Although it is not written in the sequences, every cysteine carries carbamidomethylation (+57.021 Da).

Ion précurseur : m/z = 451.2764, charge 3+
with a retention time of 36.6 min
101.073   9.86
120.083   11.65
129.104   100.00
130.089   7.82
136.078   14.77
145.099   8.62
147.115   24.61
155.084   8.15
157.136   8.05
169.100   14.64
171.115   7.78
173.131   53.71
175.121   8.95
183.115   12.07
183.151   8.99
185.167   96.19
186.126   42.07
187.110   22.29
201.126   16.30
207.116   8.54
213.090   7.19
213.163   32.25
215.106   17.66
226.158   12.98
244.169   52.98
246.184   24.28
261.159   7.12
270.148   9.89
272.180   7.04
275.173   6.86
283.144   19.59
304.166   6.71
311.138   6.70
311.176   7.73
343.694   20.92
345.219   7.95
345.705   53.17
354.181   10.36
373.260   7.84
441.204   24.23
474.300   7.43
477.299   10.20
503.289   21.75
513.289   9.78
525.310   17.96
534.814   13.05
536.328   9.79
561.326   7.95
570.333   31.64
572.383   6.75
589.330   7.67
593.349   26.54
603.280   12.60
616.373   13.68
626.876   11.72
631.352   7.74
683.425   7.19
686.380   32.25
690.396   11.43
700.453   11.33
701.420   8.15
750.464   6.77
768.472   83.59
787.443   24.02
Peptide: VLADGKPVNLTPK (confidence 0.99)
Modified residues: none | Precursor mass error: +15.0 ppm | Share of listed intensity explained: 43% | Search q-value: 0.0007 | Protein: Response regulator transcription factor (RAK27_17465, A0AAW9JV89) | Species: Carnobacterium maltaromaticum | Neutral mass: 1350.807 Da | Order not fixed by the main ion series: G5-K6, P7-L10
What each peak is:
101.073   9.86 = unknown
120.083   11.65 = unknown
129.104   100.00 = y(1)-H2O
130.089   7.82 = y(1)-NH3
136.078   14.77 = unknown
145.099   8.62 = unknown
147.115   24.61 = y(1)
155.084   8.15 = unknown
157.136   8.05 = unknown
169.100   14.64 = unknown
171.115   7.78 = unknown
173.131   53.71 = unknown
175.121   8.95 = unknown
183.115   12.07 = unknown
183.151   8.99 = unknown
185.167   96.19 = a(2)
186.126   42.07 = unknown
187.110   22.29 = unknown
201.126   16.30 = unknown
207.116   8.54 = unknown
213.090   7.19 = unknown
213.163   32.25 = b(2)
215.106   17.66 = unknown
226.158   12.98 = y(2)-H2O
244.169   52.98 = y(2)
246.184   24.28 = unknown
261.159   7.12 = unknown
270.148   9.89 = unknown
272.180   7.04 = unknown
275.173   6.86 = unknown
283.144   19.59 = unknown
304.166   6.71 = unknown
311.138   6.70 = unknown
311.176   7.73 = internal PVN
343.694   20.92 = unknown
345.219   7.95 = y(3)
345.705   53.17 = unknown
354.181   10.36 = unknown
373.260   7.84 = unknown
441.204   24.23 = unknown
474.300   7.43 = unknown
477.299   10.20 = y(9)++
503.289   21.75 = unknown
513.289   9.78 = unknown
525.310   17.96 = internal PVNLT
534.814   13.05 = y(10)++
536.328   9.79 = unknown
561.326   7.95 = y(11)-H2O++
570.333   31.64 = y(11)++
572.383   6.75 = unknown
589.330   7.67 = unknown
593.349   26.54 = unknown
603.280   12.60 = unknown
616.373   13.68 = unknown
626.876   11.72 = y(12)++
631.352   7.74 = unknown
683.425   7.19 = unknown
686.380   32.25 = unknown
690.396   11.43 = unknown
700.453   11.33 = unknown
701.420   8.15 = unknown
750.464   6.77 = y(7)-H2O
768.472   83.59 = y(7)
787.443   24.02 = unknown

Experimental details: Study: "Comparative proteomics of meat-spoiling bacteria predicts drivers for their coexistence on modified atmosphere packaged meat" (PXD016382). Conditions of this sample: material: bacterial cells; medium: meat simulation medium; time: exponential growth phase. Cleaved with trypsin. Spectra were acquired by HCD fragmentation; the instrument was Q Exactive HF-X.